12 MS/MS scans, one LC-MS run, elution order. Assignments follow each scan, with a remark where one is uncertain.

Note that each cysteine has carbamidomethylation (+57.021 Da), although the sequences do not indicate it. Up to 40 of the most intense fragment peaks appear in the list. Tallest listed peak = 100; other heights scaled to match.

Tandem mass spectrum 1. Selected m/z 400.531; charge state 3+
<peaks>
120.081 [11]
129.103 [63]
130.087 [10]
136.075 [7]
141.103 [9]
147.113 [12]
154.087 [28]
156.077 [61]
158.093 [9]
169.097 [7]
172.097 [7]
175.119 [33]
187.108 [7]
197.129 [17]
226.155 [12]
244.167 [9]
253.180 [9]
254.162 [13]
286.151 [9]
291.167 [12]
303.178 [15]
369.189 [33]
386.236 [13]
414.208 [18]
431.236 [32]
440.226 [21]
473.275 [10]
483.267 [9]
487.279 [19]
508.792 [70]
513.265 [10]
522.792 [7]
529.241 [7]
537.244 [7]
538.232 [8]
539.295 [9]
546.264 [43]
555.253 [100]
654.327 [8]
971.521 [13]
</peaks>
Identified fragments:
175.12,y1
303.18,y2
431.24,y3
546.26,y4
254.16,b2
369.19,b3
440.23,b4
555.25,b5
654.33,b6
158.09,y1-NH3
286.15,y2-NH3
414.21,y3-NH3
529.24,y4-NH3
537.24,b5-H2O
538.23,b5-NH3
First choice: RPDADVDQQR
How sure: 0.99

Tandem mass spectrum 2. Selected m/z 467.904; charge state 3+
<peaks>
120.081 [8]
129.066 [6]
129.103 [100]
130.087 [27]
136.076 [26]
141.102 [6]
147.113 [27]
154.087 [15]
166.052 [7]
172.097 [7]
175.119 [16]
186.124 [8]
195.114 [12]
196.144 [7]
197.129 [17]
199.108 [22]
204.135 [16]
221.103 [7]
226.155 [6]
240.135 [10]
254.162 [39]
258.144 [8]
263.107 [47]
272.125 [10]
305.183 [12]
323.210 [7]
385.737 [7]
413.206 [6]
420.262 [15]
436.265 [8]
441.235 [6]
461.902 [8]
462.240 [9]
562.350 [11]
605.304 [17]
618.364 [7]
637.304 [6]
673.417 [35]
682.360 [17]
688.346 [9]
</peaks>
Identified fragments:
147.11,y1
204.14,y2
305.18,y3
605.30,y5
637.30,y11^2
186.12,b2
129.10,y1-H2O
130.09,y1-NH3
688.35,y6-CH4SO
461.90,p-H2O^3
272.13,internal-GDV
136.08,Y immonium
462.24,p-H2O^3 M+1
First choice: KGDVLHM[Oxidation]HYTGK
How sure: 0.99

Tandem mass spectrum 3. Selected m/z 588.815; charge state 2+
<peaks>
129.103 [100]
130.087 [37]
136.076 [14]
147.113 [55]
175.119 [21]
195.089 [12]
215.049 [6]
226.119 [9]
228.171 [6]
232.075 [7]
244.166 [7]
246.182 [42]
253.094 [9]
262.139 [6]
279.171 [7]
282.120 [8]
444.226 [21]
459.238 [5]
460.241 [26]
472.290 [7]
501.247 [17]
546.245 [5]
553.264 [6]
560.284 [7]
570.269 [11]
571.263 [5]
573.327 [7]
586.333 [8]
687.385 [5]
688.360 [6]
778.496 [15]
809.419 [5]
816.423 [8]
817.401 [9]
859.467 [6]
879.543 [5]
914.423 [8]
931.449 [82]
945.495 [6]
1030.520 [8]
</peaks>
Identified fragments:
147.11,y1
246.18,y2
460.24,y8^2
472.29,b4
586.33,b5
687.39,b6
816.42,b7
931.45,b8
1030.52,b9
129.10,y1-H2O
130.09,y1-NH3
228.17,y2-H2O
914.42,b8-NH3
First choice: RTTINTEDVK
How sure: 0.99

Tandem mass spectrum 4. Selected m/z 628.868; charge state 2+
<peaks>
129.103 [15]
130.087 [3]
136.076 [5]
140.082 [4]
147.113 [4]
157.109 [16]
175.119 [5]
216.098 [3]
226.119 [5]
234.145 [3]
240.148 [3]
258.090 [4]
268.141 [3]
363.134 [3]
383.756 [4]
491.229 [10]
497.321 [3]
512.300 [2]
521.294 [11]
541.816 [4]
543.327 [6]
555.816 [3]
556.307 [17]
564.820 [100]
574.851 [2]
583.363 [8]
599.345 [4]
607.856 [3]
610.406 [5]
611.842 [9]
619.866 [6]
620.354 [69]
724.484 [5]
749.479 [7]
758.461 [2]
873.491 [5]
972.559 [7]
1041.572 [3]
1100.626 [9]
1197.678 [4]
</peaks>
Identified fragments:
147.11,y1
234.15,y2
491.23,y4
873.49,y7
972.56,y8
1100.63,y9
497.32,b4
610.41,b5
383.76,b6^2
512.30,b8^2
555.82,b9^2
129.10,y1-H2O
130.09,y1-NH3
541.82,y9-H2O^2
268.14,b2-NH3
749.48,b6-NH3
619.87,p-H2O^2
620.35,p-NH3^2
First choice: RQVLIRPCSK
How sure: 0.99

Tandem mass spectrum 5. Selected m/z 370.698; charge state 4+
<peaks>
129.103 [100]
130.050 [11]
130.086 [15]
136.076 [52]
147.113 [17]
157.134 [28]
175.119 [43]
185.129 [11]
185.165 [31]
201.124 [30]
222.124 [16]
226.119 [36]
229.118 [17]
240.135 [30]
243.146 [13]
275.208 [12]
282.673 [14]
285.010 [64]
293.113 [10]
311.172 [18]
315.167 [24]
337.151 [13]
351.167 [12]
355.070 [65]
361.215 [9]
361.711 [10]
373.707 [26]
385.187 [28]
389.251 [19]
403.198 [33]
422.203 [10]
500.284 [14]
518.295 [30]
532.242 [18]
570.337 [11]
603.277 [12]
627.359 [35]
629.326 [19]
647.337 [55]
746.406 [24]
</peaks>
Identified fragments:
147.11,y1
275.21,y2
389.25,y3
518.30,y4
647.34,y5
746.41,y6
373.71,y6^2
129.10,y1-H2O
130.09,y1-NH3
500.28,y4-H2O
629.33,y5-H2O
315.17,y5-H2O^2
240.14,b2-H2O
403.20,b3-H2O
532.24,b4-H2O
136.08,Y immonium
First choice: EKYEAIVEENKK
How sure: 0.99

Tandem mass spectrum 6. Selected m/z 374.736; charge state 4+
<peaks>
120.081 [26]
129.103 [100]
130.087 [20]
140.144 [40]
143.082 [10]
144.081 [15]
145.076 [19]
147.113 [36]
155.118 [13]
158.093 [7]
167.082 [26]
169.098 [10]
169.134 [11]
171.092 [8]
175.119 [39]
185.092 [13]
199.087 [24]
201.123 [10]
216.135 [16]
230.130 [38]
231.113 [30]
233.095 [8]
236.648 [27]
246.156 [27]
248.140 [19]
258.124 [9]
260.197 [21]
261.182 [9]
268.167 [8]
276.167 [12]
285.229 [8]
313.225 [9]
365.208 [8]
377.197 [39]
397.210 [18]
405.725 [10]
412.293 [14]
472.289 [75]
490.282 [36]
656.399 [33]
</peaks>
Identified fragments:
147.11,y1
260.20,y2
656.40,y6
313.23,b3
412.29,b4
129.10,y1-H2O
130.09,y1-NH3
285.23,a3
First choice: KIAVAAASKPAVEIK
How sure: 0.90

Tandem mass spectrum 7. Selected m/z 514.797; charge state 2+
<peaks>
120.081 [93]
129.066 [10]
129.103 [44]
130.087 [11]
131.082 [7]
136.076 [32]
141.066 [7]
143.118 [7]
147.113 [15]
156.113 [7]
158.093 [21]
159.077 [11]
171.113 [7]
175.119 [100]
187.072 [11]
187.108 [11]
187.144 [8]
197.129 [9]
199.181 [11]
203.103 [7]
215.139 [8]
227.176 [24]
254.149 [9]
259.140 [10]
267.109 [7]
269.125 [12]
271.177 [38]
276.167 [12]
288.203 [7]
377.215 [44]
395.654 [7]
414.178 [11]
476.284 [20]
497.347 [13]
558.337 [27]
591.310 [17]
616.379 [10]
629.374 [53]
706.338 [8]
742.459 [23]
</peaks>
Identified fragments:
175.12,y1
288.20,y2
558.34,y5
629.37,y6
742.46,y7
129.07,b2
271.18,y2-NH3
269.13,b4-H2O
158.09,a3
First choice: GAGTLAAQALR
How sure: 0.99
Another precursor seems to contribute: FEHCNFNDVTTR/3 at m/z 513.89, with y2 276.17, y3 377.22, b3 414.18, y4 476.28, y5 591.31

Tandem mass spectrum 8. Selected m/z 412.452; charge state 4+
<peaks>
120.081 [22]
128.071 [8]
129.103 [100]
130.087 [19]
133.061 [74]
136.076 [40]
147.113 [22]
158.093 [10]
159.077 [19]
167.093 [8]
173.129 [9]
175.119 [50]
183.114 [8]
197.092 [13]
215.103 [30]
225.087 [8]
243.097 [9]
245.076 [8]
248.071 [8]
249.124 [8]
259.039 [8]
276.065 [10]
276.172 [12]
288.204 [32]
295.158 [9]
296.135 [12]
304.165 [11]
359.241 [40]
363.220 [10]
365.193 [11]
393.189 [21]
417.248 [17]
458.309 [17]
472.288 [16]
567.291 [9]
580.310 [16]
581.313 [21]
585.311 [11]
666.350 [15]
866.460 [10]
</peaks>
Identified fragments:
147.11,y1
666.35,y5
866.46,y7
276.07,b2
129.10,y1-H2O
130.09,y1-NH3
248.07,a2
120.08,F immonium
First choice: DCPTGHLTVDEFKK
How sure: 0.90

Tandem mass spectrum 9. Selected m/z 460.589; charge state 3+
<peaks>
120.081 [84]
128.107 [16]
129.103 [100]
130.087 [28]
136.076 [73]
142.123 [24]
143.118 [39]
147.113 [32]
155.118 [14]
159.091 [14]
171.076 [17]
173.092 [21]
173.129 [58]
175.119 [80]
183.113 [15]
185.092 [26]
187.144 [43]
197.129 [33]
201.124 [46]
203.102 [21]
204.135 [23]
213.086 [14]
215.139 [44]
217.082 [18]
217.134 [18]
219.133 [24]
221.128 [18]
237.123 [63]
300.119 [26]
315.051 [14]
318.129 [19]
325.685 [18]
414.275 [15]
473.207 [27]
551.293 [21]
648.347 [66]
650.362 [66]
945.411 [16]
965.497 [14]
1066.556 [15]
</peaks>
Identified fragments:
175.12,y1
650.36,y5
325.69,y5^2
120.08,F immonium
First choice: KIM[Oxidation]NQVFQSLR
How sure: 0.60

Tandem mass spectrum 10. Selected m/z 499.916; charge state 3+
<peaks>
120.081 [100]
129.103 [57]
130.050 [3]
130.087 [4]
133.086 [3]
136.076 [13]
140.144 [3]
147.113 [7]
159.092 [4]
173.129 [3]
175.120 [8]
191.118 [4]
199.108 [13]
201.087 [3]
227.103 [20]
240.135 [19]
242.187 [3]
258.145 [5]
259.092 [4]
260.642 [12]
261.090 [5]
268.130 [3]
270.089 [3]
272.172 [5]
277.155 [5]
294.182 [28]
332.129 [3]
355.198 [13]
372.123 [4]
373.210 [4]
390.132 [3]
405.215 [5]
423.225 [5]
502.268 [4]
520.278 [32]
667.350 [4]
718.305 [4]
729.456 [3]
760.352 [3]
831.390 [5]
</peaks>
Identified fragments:
294.18,y2
423.23,y3
520.28,y4
260.64,y4^2
667.35,y5
242.19,b2
760.35,b6
831.39,b7
277.16,y2-NH3
405.22,y3-H2O
502.27,y4-H2O
199.11,internal-PE-CO
201.09,internal-EA
227.10,internal-PE
240.14,internal-KE-H2O
258.15,internal-KE
259.09,internal-EE
261.09,internal-EM
332.13,internal-MEA
355.20,internal-PEK
372.12,internal-EEM-H2O
390.13,internal-EEM
120.08,F immonium
First choice: IKEEMEAFPEKF
How sure: 0.99

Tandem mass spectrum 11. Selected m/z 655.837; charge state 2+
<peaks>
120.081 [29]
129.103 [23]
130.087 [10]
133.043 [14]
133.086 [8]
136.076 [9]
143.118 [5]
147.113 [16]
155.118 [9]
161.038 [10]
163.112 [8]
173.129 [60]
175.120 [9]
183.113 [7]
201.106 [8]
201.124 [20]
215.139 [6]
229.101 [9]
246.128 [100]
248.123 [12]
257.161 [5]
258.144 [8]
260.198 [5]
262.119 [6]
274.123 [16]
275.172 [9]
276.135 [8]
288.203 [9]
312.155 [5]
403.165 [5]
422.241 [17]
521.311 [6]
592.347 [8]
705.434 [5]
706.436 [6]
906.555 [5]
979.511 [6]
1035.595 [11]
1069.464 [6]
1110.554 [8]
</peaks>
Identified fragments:
147.11,y1
260.20,y2
979.51,y8
1110.55,y9
201.12,b2
129.10,y1-H2O
130.09,y1-NH3
183.11,b2-H2O
173.13,a2
120.08,F immonium
First choice: SIMDNFTEIIK
How sure: 0.90
Another precursor seems to contribute: CIESLIAVFQK/2 at m/z 654.35, with b2 274.12, y2 275.17, b3 403.17, y3 422.24, y4 521.31, y5 592.35, y6 705.43

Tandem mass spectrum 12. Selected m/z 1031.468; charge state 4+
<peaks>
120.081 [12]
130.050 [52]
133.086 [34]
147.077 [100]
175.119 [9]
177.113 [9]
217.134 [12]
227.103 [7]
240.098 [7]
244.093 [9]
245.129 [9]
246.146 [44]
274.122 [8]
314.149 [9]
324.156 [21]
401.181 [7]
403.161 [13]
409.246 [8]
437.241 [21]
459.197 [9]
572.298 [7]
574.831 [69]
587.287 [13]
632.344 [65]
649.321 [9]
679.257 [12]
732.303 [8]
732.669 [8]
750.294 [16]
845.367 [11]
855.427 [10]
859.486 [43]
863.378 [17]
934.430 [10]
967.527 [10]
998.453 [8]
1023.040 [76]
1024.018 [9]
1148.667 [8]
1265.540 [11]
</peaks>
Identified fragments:
147.08,y1
246.15,y2
679.26,b6
750.29,b7
863.38,b8
1265.54,b11
130.05,y1-NH3
845.37,b8-H2O
324.16,internal-PPE
437.24,internal-PPEL
587.29,internal-PDVM[Oxidation]K
649.32,internal-PPELPD
120.08,F immonium
First choice: ADDTFEALCIEPFSSPPELPDVM[Oxidation]KPQDSGSSANEQAVQ
How sure: 0.60

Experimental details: Biological source: Homo sapiens. The sample: strain: Panc-1; material: pancreatic ductal adenocarcinoma cells; treatment: pull-down with bait Flag-PAI-1; extract: anti-Flag immunoprecipitate. Peptides were generated by digestion with trypsin. The fragmentation method was HCD, and the measurements were made on Q Exactive Plus.